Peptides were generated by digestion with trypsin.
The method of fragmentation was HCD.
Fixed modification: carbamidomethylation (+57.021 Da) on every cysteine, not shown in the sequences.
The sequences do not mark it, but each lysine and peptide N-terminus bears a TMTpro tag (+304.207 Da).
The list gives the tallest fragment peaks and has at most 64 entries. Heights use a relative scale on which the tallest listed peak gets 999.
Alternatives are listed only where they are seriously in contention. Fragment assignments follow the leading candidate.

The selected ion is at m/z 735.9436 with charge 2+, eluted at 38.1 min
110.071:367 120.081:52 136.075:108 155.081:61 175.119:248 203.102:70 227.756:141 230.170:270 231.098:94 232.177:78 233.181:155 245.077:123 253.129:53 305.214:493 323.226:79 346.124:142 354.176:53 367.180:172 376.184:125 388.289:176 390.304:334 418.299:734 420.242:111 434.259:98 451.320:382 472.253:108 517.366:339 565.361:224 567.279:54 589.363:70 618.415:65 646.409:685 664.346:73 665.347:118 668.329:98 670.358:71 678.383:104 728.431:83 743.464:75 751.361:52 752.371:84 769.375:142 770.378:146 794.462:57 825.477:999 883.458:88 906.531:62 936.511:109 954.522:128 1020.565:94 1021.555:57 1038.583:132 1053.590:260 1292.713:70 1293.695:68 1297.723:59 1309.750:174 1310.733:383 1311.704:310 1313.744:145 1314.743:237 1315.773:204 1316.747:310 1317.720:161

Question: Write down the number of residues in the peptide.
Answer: Number of residues: 7.

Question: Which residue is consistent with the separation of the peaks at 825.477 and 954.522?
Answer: The separation is 129.045, consistent with glutamate (E) at residue mass 129.043.

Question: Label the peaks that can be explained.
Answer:
451.320	y1
565.361	y2
728.431	y3
825.477	y4
954.522	y5
1053.590	y6
418.299	b1
517.366	b2
646.409	b3
743.464	b4
906.531	b5
1020.565	b6
936.511	y5-H2O
390.304	a1
618.415	a3
136.075	imm Y
305.214	cleaved tag

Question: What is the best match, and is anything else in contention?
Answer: IVEPYNK
Estimated probability: 0.99

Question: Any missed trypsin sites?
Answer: None present.

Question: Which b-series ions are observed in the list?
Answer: b1, b2, b3, b4, b5 and b6.

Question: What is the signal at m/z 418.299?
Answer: The peak at m/z 418.299 is assigned to b1, which represents the first residue (I), charge 1+.

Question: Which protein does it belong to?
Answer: Conserved oligomeric Golgi complex subunit 5 (COG5, Q9UP83), residues 152 to 158.